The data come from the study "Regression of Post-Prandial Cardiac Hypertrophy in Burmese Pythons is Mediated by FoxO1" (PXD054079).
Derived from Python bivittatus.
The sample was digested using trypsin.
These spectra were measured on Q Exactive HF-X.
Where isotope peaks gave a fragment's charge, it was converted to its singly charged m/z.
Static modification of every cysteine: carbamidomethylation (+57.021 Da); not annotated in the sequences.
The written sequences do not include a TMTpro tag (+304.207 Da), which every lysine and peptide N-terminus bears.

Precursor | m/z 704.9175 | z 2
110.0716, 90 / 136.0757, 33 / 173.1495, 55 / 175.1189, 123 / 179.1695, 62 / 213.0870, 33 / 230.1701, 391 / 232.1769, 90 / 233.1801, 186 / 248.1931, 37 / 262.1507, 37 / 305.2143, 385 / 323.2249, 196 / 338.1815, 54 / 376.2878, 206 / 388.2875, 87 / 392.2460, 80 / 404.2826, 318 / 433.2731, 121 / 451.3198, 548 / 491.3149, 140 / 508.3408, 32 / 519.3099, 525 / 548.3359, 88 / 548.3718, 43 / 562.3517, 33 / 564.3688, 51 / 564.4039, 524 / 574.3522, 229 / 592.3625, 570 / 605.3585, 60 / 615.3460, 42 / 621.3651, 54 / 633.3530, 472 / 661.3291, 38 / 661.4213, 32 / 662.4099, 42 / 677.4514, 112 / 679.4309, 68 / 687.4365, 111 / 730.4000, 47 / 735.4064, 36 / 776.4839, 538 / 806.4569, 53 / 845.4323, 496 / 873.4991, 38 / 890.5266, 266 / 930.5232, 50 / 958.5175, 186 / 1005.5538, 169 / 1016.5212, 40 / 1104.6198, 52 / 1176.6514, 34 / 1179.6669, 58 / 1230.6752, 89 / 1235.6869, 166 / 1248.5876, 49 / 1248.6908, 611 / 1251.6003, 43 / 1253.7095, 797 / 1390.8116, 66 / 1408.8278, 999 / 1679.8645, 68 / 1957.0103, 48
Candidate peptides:
1. VDNPDIK, almost certain
Modifications: only the fixed ones
Formula: C50[13C]14H107N11[15N]4O19
Theoretical neutral mass: 1407.8219 Da
Precursor error: -1.0 ppm
Explained intensity: 54%
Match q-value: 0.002
Protein: Hepatoma-derived growth factor-related protein 2 (HDGFL2, A0A9F2W927)
Protein positions: 470-476
Protein's organism: Python bivittatus
Neutral mass: 1407.820 Da
Interpreted peaks:
| m/z | ion |
|---|---|
| 1408.8278 | precursor |
| 451.3198 | y1 |
| 776.4839 | y4 |
| 519.3099 | b2 |
| 564.4039 | y2 |
| 845.4323 | b5 |
| 633.3530 | b3 |
| 305.2143 | whole tag |
| 404.2826 | b1 |
| 890.5266 | y5 |
| 376.2878 | a1 |
| 958.5175 | b6 |
| 1005.5538 | y6 |
| 491.3149 | a2 |
| 679.4309 | y3 |
| 605.3585 | a3 |
| 930.5232 | a6 |
| 730.4000 | b4 |
| 615.3460 | b3-H2O |
| 662.4099 | y3-NH3 |
| 873.4991 | y5-NH3 |
| 213.0870 | int(PD) |
| 661.4213 | y3-H2O |